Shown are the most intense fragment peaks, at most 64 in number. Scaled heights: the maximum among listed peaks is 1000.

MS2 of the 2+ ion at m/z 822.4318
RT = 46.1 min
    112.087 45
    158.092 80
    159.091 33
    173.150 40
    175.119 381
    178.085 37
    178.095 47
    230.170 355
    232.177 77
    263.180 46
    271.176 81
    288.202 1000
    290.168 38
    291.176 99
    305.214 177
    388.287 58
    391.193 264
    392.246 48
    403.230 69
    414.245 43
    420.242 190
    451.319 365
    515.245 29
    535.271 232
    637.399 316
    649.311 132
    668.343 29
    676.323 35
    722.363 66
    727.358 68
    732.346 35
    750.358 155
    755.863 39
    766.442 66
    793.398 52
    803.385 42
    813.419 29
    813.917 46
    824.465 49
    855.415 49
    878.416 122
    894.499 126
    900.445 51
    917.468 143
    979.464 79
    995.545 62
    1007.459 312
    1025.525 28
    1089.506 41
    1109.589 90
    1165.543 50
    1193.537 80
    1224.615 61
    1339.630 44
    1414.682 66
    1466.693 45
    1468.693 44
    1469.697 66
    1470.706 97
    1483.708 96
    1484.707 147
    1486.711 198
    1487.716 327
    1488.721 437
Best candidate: [+304.2071]-DDNTAGEWK[+304.2071]
Conf.: 99%
Other possibilities: n/a
PTMs: a TMTpro tag on the N-terminus and a TMTpro tag on K9 | Monoisotopic mass: 1642.8448 Da | Error: +2.6 ppm | Intensity explained: 38% | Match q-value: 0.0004 | Measured neutral mass: 1642.849 Da | Stretches of unproven order: A5-G6
Annotated peaks:
    112.087 45 = ?
    158.092 80 = ?
    159.091 33 = Imm-W
    173.150 40 = ?
    175.119 381 = ?
    178.085 37 = ?
    178.095 47 = ?
    230.170 355 = ?
    232.177 77 = ?
    263.180 46 = ?
    271.176 81 = ?
    288.202 1000 = ?
    290.168 38 = ?
    291.176 99 = ?
    305.214 177 = intact tag
    388.287 58 = ?
    391.193 264 = ?
    392.246 48 = a1
    403.230 69 = y4-H2O^2
    414.245 43 = ?
    420.242 190 = b1
    451.319 365 = y1
    515.245 29 = ?
    535.271 232 = b2
    637.399 316 = y2
    649.311 132 = b3
    668.343 29 = ?
    676.323 35 = ?
    722.363 66 = a4
    727.358 68 = ?
    732.346 35 = b4-H2O
    750.358 155 = b4
    755.863 39 = ?
    766.442 66 = y3
    793.398 52 = ?
    803.385 42 = b5-H2O
    813.419 29 = parent-H2O^2
    813.917 46 = parent-NH3^2
    824.465 49 = ?
    855.415 49 = ?
    878.416 122 = b6
    894.499 126 = y5
    900.445 51 = ?
    917.468 143 = ?
    979.464 79 = a7
    995.545 62 = y6
    1007.459 312 = b7
    1025.525 28 = ?
    1089.506 41 = ?
    1109.589 90 = y7
    1165.543 50 = a8
    1193.537 80 = b8
    1224.615 61 = y8
    1339.630 44 = ?
    1414.682 66 = ?
    1466.693 45 = ?
    1468.693 44 = ?
    1469.697 66 = ?
    1470.706 97 = ?
    1483.708 96 = ?
    1484.707 147 = ?
    1486.711 198 = ?
    1487.716 327 = ?
    1488.721 437 = ?

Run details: Sample from Arabidopsis thaliana. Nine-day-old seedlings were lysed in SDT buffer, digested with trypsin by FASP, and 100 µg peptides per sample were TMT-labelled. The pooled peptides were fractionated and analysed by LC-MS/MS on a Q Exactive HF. Sample details: material: seedlings; medium: MS solid medium. Proteolysis was carried out with trypsin. Which instrument and fragmentation? Q Exactive HF and HCD.